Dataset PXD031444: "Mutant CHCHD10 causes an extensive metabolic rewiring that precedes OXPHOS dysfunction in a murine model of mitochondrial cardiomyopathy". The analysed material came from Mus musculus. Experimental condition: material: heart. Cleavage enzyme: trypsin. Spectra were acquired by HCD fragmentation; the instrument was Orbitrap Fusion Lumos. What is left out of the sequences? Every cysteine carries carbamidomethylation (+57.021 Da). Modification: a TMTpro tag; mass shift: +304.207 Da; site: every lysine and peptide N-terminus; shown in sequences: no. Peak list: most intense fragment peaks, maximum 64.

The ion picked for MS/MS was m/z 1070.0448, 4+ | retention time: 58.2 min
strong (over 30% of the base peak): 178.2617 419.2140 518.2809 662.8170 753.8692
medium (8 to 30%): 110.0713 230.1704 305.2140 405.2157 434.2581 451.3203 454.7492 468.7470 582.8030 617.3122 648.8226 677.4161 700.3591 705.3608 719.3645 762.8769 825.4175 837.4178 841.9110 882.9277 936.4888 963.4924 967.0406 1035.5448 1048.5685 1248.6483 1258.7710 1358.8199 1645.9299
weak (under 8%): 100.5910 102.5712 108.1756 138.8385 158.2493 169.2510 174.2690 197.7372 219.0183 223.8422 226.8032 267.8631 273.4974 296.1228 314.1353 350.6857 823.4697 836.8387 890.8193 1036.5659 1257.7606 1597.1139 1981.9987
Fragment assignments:
imm H	110.0713
internal-PES-H2O	296.1228
tag ion	305.2140
internal-PES	314.1353
b(3)(2+)	350.6857
b(4)(2+)	419.2140
b(1)	434.2581
y(1)	451.3203
b(5)(2+)	468.7470
b(6)(2+)	518.2809
b(7)(2+)	582.8030
b(8)(2+)	662.8170
b(3)	700.3591
b(9)(2+)	719.3645
b(10)-H2O(2+)	753.8692
b(10)(2+)	762.8769
y(10)(2+)	823.4697
b(4)	837.4178
b(5)	936.4888
y(13)(2+)	967.0406
b(6)	1035.5448
y(14)(2+)	1048.5685
y(18)(2+)	1248.6483
y(6)	1257.7606
y(6) iso1	1258.7710
y(7)	1358.8199
y(10)	1645.9299
Call: EHEHVVECISWAPESSYSSISEATGSETKK [99%]
Elemental formula: C167[13C]21H293N41[15N]6O63S
Calculated monoisotopic mass: 4276.1416 Da
Mass error: +2.0 ppm
Share of listed intensity explained: 57%
Protein's organism: Mus musculus
Observed mass: 4276.150 Da